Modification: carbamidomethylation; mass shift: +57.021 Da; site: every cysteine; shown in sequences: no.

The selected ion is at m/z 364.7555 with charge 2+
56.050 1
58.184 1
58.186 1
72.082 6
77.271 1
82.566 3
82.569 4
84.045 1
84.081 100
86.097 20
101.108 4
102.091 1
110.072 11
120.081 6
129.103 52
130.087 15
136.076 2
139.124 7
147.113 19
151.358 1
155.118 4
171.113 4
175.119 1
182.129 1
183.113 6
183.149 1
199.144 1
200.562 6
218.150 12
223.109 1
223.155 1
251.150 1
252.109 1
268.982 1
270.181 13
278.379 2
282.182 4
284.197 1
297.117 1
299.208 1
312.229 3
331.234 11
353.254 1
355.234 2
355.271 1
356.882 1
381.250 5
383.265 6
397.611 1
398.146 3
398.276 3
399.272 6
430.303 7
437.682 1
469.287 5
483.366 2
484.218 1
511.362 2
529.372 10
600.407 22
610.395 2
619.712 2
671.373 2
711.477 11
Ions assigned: {"y1": 147.11, "y2": 218.15, "y3": 331.23, "y4": 430.30, "y5": 529.37, "y6": 600.41, "b3": 299.21, "b4": 398.28, "b5": 511.36, "y1-18": 129.10, "y1-17": 130.09, "b2-18": 182.13, "b2-17": 183.11, "b3-17": 282.18, "b4-17": 381.25, "a1": 101.11, "a5": 483.37, "int AVV": 270.18, "int VLA": 284.20, "int VVL": 312.23, "int AVVL": 383.27, "imm. V": 72.08, "imm. K-17": 84.08, "imm. L/I": 86.10}
Suggested sequence: KAVVLAK, confident
Modified residues: none | Theoretical neutral mass: 727.4956 Da | Precursor error: +1.1 ppm | Cleavages seen: 6 of 6 | Protein: Isochorismatase family protein (FUT82_04275, A0A0B7GSU1) | Protein positions: 35-41

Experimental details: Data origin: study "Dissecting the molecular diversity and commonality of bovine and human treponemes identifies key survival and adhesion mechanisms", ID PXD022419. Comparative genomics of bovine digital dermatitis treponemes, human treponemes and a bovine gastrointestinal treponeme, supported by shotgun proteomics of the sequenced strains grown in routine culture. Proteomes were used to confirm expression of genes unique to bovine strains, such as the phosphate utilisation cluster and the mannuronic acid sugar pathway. Recorded for this sample: organism: Treponema phagedenis; material: cell pellet. Digest: trypsin. Analysis was carried out on Q Exactive.